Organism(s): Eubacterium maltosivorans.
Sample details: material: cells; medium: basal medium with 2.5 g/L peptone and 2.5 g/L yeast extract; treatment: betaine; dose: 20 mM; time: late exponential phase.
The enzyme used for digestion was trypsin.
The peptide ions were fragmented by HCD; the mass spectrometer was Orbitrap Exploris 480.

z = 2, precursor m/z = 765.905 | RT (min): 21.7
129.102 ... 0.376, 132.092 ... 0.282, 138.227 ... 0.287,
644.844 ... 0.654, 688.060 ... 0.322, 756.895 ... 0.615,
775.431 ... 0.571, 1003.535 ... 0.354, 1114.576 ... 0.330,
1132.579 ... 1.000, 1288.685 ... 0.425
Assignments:
ion	m/z
y11^2+	644.84
parent-18^2+	756.90
y6	775.43
y8	1003.54
y9-18	1114.58
y9	1132.58
y11	1288.69
Hits:
- ELGVEEVTEEKIR - fairly confident
Modified residues: none | Chemical formula: C65H111N17O25 | Calculated monoisotopic mass: 1529.7937 Da | Cleavages seen: 4 of 12